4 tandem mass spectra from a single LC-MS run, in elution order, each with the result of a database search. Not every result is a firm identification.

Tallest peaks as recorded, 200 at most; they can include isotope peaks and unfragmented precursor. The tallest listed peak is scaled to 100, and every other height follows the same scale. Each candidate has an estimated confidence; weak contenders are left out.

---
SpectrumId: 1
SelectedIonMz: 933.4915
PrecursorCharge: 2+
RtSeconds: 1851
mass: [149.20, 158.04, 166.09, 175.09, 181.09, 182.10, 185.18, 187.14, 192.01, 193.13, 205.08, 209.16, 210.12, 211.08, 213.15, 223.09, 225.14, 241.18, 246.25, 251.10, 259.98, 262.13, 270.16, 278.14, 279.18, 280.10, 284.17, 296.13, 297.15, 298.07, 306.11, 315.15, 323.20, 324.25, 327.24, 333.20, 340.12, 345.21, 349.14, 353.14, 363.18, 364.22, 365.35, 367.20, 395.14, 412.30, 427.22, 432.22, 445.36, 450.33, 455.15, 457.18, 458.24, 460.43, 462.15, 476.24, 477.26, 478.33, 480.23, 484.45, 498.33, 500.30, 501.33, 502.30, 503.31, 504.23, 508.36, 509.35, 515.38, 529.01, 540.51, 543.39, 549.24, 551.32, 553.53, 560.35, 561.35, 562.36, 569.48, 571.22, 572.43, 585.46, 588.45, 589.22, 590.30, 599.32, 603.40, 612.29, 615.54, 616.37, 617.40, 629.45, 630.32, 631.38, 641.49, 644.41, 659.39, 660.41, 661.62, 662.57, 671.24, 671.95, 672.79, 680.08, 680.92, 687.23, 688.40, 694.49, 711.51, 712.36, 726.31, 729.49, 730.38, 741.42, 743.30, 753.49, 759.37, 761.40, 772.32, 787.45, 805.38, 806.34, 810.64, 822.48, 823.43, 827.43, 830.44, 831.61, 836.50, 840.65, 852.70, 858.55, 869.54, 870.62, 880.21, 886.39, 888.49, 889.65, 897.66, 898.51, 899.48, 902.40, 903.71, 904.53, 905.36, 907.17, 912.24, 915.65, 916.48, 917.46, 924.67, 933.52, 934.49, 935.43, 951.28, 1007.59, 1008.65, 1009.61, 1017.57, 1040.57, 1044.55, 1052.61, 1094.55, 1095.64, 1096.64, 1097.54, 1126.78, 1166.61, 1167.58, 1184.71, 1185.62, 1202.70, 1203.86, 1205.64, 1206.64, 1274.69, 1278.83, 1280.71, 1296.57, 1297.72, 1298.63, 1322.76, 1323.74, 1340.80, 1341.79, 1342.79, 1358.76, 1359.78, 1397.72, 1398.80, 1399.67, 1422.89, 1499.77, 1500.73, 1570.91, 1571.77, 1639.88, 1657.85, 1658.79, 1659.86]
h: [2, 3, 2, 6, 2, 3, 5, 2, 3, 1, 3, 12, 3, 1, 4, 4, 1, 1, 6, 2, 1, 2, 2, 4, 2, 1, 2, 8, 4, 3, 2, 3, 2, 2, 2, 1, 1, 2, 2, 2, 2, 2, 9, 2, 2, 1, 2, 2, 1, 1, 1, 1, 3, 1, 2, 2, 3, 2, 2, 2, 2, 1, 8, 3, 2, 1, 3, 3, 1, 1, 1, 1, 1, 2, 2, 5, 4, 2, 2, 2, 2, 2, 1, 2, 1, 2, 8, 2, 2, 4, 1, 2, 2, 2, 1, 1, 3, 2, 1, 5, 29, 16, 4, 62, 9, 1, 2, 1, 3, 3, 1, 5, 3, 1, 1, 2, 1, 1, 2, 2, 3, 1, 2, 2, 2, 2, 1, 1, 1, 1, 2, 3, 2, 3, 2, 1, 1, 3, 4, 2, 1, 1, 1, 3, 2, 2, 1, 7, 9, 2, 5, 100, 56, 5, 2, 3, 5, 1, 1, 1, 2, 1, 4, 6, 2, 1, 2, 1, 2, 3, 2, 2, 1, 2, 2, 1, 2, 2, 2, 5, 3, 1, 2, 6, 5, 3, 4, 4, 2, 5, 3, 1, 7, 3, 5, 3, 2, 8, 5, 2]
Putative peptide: unassigned
Observed mass: 1864.968 Da

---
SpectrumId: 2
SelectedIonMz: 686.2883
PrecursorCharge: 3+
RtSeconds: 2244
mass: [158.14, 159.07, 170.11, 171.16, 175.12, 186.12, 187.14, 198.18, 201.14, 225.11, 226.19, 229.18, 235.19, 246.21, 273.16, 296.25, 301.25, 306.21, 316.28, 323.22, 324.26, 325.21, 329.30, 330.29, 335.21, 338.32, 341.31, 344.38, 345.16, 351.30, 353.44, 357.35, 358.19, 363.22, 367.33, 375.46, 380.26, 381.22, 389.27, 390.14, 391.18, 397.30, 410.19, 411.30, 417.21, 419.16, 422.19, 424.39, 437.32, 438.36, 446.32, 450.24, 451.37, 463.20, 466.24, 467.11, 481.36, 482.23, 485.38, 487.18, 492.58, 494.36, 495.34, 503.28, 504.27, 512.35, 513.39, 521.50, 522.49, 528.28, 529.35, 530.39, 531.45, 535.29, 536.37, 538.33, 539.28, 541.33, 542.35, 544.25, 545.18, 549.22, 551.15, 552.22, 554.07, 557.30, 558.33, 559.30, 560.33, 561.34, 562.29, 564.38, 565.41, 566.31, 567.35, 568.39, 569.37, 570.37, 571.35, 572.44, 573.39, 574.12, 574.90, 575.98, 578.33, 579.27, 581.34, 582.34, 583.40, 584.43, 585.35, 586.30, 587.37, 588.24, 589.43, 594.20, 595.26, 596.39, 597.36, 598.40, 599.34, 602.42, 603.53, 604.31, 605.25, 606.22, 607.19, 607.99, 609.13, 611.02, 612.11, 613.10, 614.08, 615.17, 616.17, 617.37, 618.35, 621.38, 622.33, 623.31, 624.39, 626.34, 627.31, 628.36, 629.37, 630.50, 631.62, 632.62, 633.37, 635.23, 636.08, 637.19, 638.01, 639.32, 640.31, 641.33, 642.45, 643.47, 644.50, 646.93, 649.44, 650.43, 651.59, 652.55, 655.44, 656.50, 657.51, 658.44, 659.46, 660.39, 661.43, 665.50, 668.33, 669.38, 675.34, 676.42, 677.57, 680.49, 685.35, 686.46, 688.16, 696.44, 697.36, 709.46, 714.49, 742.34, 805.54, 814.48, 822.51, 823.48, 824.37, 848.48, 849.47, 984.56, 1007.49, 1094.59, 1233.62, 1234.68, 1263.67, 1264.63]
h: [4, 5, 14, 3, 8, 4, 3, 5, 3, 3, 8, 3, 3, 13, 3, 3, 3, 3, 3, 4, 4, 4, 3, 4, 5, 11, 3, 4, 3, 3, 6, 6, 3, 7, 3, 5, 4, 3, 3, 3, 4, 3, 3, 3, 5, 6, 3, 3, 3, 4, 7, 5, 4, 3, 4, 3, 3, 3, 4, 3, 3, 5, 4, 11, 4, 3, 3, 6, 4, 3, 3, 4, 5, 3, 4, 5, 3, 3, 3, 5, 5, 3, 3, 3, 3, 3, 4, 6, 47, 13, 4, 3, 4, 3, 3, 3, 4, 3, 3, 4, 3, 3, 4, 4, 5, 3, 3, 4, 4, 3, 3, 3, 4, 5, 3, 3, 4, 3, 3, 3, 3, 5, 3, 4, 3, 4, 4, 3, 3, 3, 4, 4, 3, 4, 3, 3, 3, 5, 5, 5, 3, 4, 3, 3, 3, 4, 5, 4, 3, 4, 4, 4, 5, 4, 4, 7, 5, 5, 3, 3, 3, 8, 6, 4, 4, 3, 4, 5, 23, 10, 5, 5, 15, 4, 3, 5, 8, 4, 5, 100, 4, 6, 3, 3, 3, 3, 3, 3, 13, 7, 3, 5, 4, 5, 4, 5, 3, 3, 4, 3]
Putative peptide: none found
Observed mass: 2055.843 Da

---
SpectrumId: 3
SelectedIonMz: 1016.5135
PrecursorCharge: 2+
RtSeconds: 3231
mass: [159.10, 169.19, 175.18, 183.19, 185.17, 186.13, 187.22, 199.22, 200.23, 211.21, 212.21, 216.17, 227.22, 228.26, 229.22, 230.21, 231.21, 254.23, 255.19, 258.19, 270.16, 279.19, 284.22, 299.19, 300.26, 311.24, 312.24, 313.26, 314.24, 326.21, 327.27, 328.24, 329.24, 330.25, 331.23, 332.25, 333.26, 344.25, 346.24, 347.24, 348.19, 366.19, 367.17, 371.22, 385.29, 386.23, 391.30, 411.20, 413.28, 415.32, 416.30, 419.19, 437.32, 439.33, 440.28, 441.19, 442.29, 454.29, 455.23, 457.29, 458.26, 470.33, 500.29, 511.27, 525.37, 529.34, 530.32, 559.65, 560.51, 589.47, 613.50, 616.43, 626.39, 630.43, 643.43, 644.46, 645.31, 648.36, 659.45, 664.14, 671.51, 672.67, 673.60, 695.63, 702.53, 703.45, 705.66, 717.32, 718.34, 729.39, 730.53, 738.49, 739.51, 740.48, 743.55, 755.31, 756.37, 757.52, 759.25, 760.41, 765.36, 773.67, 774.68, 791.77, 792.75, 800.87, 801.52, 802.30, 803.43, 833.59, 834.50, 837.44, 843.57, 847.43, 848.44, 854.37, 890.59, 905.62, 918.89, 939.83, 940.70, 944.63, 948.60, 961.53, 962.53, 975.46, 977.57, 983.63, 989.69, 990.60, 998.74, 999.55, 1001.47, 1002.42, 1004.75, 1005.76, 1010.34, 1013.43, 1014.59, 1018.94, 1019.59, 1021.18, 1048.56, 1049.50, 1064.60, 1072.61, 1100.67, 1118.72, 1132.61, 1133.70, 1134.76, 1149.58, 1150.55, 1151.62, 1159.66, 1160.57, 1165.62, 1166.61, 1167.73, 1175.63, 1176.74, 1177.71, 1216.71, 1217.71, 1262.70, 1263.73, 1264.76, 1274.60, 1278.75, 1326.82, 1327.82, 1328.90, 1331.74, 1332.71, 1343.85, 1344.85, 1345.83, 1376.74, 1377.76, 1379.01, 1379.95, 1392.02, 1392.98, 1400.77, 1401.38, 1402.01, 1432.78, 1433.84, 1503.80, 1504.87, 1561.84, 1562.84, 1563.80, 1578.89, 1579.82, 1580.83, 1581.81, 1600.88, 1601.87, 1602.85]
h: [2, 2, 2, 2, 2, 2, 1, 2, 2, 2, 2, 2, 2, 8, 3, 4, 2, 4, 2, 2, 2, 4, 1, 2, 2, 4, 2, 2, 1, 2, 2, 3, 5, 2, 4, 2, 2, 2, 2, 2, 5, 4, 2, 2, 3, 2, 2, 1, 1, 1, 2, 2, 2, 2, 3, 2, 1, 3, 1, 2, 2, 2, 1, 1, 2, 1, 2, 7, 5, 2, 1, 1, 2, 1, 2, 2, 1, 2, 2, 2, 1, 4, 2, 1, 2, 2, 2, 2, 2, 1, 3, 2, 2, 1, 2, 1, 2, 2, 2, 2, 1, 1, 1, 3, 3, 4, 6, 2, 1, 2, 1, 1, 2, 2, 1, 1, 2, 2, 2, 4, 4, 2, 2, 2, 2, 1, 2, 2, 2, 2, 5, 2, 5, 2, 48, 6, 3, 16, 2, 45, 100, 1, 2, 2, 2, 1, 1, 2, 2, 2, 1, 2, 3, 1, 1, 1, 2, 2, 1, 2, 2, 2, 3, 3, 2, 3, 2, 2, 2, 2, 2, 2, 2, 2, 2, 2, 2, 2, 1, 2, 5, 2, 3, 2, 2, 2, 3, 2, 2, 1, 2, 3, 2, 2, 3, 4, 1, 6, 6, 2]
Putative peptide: no reliable match
Observed mass: 2031.012 Da

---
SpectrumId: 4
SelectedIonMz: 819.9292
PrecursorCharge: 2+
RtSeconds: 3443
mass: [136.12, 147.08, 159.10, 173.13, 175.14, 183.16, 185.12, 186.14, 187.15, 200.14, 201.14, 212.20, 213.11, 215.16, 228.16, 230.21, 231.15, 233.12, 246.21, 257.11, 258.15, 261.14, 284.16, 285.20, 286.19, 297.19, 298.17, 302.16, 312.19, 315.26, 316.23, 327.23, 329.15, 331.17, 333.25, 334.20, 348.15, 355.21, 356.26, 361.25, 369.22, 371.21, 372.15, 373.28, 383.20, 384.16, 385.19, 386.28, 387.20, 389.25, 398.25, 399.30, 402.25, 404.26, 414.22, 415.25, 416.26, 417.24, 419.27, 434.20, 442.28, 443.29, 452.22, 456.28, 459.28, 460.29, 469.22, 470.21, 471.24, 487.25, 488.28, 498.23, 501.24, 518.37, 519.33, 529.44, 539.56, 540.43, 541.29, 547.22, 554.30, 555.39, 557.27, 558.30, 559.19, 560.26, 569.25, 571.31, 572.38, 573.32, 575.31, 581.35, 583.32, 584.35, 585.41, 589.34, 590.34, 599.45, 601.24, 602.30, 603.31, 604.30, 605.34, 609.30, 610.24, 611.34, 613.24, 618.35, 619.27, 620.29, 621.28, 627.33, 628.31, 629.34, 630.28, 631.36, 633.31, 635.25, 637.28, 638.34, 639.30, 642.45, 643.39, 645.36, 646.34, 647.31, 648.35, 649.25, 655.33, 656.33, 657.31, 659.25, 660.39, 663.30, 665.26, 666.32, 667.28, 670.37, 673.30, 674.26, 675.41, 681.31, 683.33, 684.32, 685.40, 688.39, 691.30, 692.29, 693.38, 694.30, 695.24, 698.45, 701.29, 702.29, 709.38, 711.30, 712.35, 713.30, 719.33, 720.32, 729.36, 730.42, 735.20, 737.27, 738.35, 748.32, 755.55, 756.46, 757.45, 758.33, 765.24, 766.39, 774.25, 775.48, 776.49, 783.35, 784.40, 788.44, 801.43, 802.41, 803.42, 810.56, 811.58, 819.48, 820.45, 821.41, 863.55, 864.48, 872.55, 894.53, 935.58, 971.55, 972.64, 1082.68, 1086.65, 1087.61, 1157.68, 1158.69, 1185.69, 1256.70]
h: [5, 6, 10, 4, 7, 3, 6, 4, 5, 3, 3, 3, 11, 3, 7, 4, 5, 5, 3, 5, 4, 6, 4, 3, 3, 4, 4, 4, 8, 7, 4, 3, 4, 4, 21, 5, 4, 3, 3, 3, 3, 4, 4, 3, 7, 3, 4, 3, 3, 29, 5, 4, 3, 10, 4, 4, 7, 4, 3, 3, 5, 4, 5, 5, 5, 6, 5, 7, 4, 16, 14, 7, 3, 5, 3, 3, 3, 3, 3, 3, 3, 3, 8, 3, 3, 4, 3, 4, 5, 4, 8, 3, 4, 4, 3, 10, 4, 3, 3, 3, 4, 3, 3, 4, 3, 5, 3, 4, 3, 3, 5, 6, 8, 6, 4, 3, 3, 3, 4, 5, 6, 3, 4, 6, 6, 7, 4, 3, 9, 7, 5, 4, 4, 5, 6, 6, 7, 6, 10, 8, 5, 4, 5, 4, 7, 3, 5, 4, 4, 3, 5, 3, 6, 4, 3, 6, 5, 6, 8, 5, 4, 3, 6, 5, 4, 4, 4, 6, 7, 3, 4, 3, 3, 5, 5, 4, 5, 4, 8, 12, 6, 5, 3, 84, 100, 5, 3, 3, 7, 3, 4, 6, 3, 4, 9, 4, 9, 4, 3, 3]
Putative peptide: AVPDVADVDNALNAVR
Confidence: 0.90
Organism: Trypanosoma brucei
Observed mass: 1637.844 Da
Fragment assignments: y1 175.14 | y4 459.28 | y5 572.38 | y6 643.39 | y7 757.45 | y8 872.55 | y9 971.55 | y10 1086.65 | y11 1157.68 | y12 1256.70 | b4 383.20 | y7 iso1 758.33 | y9 iso1 972.64 | y10 iso1 1087.61 | y11 iso1 1158.69

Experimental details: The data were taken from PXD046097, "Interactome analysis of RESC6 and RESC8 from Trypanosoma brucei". Derived from Trypanosoma brucei. Conditions of this sample: strain: procyclic form 29-13; material: mitochondrial extract; extract: streptavidin pulldown of biotinylated proteins; genotype: RESC6-TurboID, RESC14 RNAi. Digestion: trypsin. The instrument in this experiment was Orbitrap Fusion Lumos; ions were fragmented by HCD. Low-resolution MS/MS; allow 0.5 m/z on fragment masses.